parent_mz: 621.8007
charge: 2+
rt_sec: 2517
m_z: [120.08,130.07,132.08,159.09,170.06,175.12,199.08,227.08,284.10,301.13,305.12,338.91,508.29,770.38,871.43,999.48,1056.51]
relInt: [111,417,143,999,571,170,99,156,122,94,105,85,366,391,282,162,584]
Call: WGGATFDVAYR, probability 99%
Elemental formula: C58H79N15O16
Monoisotopic mass: 1241.5829 Da
Explained intensity: 65%
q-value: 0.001
From protein: Pyruvate carboxylase (pyc, Q9KWU4)
Position in protein: 578-588
Protein's organism: Bacillus subtilis
Precursor neutral mass: 1241.587 Da
Cleavage: one end was not made by the enzyme
Order taken from the database: F6-D7, V8-Y10
What each peak is: 175.12: y1, 508.29: y4, 770.38: y6, 871.43: y7, 999.48: y9, 1056.51: y10, 301.13: b3, 120.08: Imm-F, 159.09: Imm-W

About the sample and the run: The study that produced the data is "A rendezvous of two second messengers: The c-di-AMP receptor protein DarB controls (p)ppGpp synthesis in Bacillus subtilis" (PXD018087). Taxonomy: Bacillus subtilis subsp. subtilis str. 168. Recorded for this sample: strain: 168; material: affinity pull-down eluate; extract: SDS-PAGE gel band, in-gel trypsin digest. Proteins were cut into peptides with trypsin. Tandem mass spectra were obtained by HCD.